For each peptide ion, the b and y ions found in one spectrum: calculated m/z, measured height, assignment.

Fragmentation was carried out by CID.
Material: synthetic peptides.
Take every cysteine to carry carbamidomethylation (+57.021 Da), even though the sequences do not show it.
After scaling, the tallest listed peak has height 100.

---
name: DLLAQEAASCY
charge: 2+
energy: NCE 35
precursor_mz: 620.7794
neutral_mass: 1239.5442
mz: [182.081,229.118,342.112,342.202,413.239,429.144,500.181,541.298,571.218,670.341,700.261,741.378,812.415,828.319,899.356,899.447,1012.440,1059.478,1125.525]
int: [7.8,8.3,40.5,40.5,20.5,66.2,34.1,27.5,44.6,39.2,52.6,42.2,100.0,25.0,48.2,48.2,3.4,28.7,0.2]
label: ["y1+","b2+","y2+","b3+","b4+","y3+","y4+","b5+","y5+","b6+","y6+","b7+","b8+","y7+","y8+","b9+","y9+","b10+","y10+"]

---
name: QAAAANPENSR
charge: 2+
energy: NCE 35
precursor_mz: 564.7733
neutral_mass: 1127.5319
mz: [175.119,200.103,262.151,271.140,342.177,376.194,394.188,413.214,429.707,465.225,527.257,602.289,624.310,716.332,753.353,787.369,858.406,867.396,929.444,954.428,1000.481]
int: [3.9,4.2,10.3,11.4,15.3,5.2,12.3,7.2,29.1,44.6,14.8,100.0,3.1,70.4,7.1,53.7,21.6,5.5,13.0,10.4,4.4]
label: ["y1+","b2+","y2+","b3+","b4+","y3+","y7++","b5+","y8++","y9++","b6+","y5+","b7+","y6+","b8+","y7+","y8+","b9+","y9+","b10+","y10+"]

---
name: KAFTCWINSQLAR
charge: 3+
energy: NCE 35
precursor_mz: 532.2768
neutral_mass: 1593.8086
mz: [174.108,175.119,180.124,200.139,224.631,244.153,246.156,287.669,304.647,344.690,347.208,359.240,397.686,401.233,448.255,454.228,487.299,494.272,511.250,554.766,574.287,574.331,608.286,618.795,624.811,675.337,688.374,698.346,710.856,733.864,794.365,801.458,907.449,987.537,1021.492,1108.524,1236.583,1248.615]
int: [0.3,4.3,0.1,1.0,0.1,1.9,14.5,7.1,0.8,20.9,5.9,28.7,36.9,5.4,6.2,44.8,21.5,5.0,18.3,9.5,36.4,36.4,13.3,24.0,4.7,22.9,100.0,2.4,11.1,1.3,54.6,6.5,23.6,0.6,5.9,0.7,0.2,0.1]
label: ["b3++","y1+","y3++","b2+","b4++","y4++","y2+","y5++","b5++","y6++","b3+","y3+","b6++","y7++","b4+","b7++","y4+","y8++","b8++","b9++","y9++","y5+","b5+","b10++","y10++","b11++","y6+","y11++","b12++","y12++","b6+","y7+","b7+","y8+","b8+","b9+","b10+","y10+"]

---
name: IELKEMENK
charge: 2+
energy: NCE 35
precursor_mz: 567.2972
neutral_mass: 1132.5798
mz: [243.134,261.123,261.156,307.181,325.644,356.218,389.692,390.198,437.223,446.234,484.313,510.755,521.239,613.356,650.281,744.396,778.376,873.439,891.460,987.482,1020.503]
int: [45.7,38.9,38.9,0.4,0.4,9.4,5.0,7.9,5.2,96.9,5.1,100.0,22.5,13.8,50.6,9.8,41.2,58.7,76.6,11.5,4.3]
label: ["b2+","y4++","y2+","b5++","y5++","b3+","y6++","y3+","b7++","y7++","b4+","y8++","y4+","b5+","y5+","b6+","y6+","b7+","y7+","b8+","y8+"]

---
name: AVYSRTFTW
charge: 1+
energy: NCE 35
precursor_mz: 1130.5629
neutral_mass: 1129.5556
mz: [334.176,421.208,453.213,554.261,577.309,678.357,710.362,797.394,825.425,926.473,960.457,1059.526]
int: [3.2,5.7,4.2,5.2,78.8,21.2,19.4,51.8,28.8,100.0,18.2,5.6]
label: ["b3+","b4+","y3+","y4+","b5+","b6+","y5+","y6+","b7+","b8+","y7+","y8+"]

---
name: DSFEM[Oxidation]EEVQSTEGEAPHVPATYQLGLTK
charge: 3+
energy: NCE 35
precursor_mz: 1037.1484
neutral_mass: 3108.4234
mz: [330.208,350.135,361.245,411.740,418.266,462.263,479.177,531.350,546.308,626.213,659.409,664.372,712.898,748.417,755.255,822.472,841.449,884.298,905.970,923.520,956.494,960.384,983.366,994.557,1000.010,1009.918,1058.444,1064.039,1091.609,1111.425,1113.574,1144.487,1178.095,1190.678,1198.457,1226.018,1242.616,1290.048,1299.505,1316.134,1327.737,1346.590,1380.655,1424.790,1428.547,1431.642,1454.189,1485.569,1495.827,1497.705,1614.611,1624.869,1681.891,1685.648,1782.701,1999.013]
int: [0.5,0.6,0.7,0.5,1.7,0.9,2.7,1.4,1.2,4.0,2.7,10.3,23.5,48.2,7.7,3.5,38.1,14.4,11.1,5.3,28.9,1.3,25.1,3.0,100.0,6.8,1.4,59.7,56.6,13.5,66.4,2.6,47.8,5.3,7.3,3.1,44.5,1.5,2.9,48.9,1.1,1.8,13.6,6.4,4.5,1.4,1.4,1.9,1.5,1.2,13.2,0.1,0.5,5.9,0.3,0.2]
label: ["y6++","b3+","y3+","y7++","y4+","y8++","b4+","y5+","y10++","b5+","y6+","y12++","y13++","y14++","b6+","y7+","y16++","b7+","y17++","y8+","y18++","b17++","b8+","y9+","y19++","b18++","b19++","y20++","y10+","b9+","y21++","b21++","y22++","y11+","b10+","b22++","y23++","b23++","b11+","y24++","y12+","b24++","y25++","y13+","b12+","b26++","y26++","b13+","y14+","y27++","b14+","y15+","y16+","b15+","b16+","y19+"]

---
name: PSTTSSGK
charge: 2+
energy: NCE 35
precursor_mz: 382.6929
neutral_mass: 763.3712
mz: [147.113,185.092,204.134,240.127,286.140,290.650,334.167,474.219,479.246,561.251,580.294,618.273,667.326]
int: [1.8,24.8,0.1,0.1,0.2,13.8,0.1,0.1,0.1,0.2,100.0,2.7,0.1]
label: ["y1+","b2+","y2+","y5++","b3+","y6++","y7++","b5+","y5+","b6+","y6+","b7+","y7+"]

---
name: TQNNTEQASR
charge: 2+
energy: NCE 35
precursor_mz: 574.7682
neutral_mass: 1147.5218
mz: [175.119,230.114,262.151,295.648,333.188,344.156,346.172,403.194,458.199,460.215,461.247,559.247,590.289,688.290,691.337,805.380,816.348,887.385,919.423,974.417]
int: [2.1,33.2,2.8,1.8,13.2,2.7,7.9,1.8,3.6,8.8,26.4,24.1,19.3,11.9,24.0,5.9,11.4,6.7,100.0,6.4]
label: ["y1+","b2+","y2+","y5++","y3+","b3+","y6++","y7++","b4+","y8++","y4+","b5+","y5+","b6+","y6+","y7+","b7+","b8+","y8+","b9+"]

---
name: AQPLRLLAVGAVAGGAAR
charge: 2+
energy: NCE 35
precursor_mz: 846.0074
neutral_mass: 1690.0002
mz: [246.156,297.156,317.193,365.204,374.215,410.240,431.236,502.273,510.322,566.341,595.374,601.342,630.893,641.391,659.404,672.379,679.425,687.914,697.933,723.433,729.400,746.460,758.952,792.509,810.489,828.469,863.546,899.506,962.615,1012.590,1019.636,1090.673,1125.674,1189.742,1260.779,1281.775,1317.800,1374.822,1394.859,1445.859,1491.912,1516.896]
int: [0.4,0.7,0.5,0.4,1.5,0.9,3.8,5.7,2.9,9.5,5.4,7.4,1.6,5.2,2.6,8.9,7.3,5.9,9.7,6.2,31.2,39.7,6.3,36.7,27.5,100.0,9.1,28.3,15.1,27.2,3.9,11.1,25.0,11.6,10.1,2.3,2.4,5.5,0.2,4.4,1.0,10.1]
label: ["y2+","b3+","y3+","y9++","y4+","b4+","y5+","y6+","b10++","b5+","b12++","y7+","b13++","y14++","b14++","y8+","b6+","b15++","y15++","b16++","y9+","y16++","b17++","b7+","y17++","y10+","b8+","y11+","b9+","y12+","b10+","b11+","y13+","b12+","b13+","y14+","b14+","b15+","y15+","b16+","y16+","b17+"]

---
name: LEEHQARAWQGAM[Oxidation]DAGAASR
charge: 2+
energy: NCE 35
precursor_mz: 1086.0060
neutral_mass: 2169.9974
mz: [404.225,461.247,509.235,532.284,637.294,647.311,654.294,689.337,708.331,732.344,767.863,794.346,820.368,855.886,864.432,865.383,884.397,900.421,919.916,922.405,935.469,964.943,998.950,1050.463,1121.549,1236.543,1249.607,1307.580,1377.666,1524.701,1534.718,1639.728,1710.765,1767.787,1909.861,1996.893]
int: [1.3,3.2,1.0,100.0,3.2,2.7,1.5,0.8,2.0,1.6,4.0,2.0,1.5,2.3,4.5,1.8,0.7,33.3,1.4,4.4,5.0,24.6,3.2,9.9,0.8,2.0,5.2,3.1,4.1,1.8,0.3,50.0,0.5,1.2,0.3,0.4]
label: ["y4+","y5+","b4+","y6+","b5+","y7+","y13++","b12++","b6+","y14++","y15++","y8+","b14++","b15++","b7+","y9+","b16++","y17++","b17++","y10+","b8+","y18++","b19++","y11+","b9+","y12+","b10+","y13+","b12+","b13+","y15+","b14+","b15+","b16+","b18+","b19+"]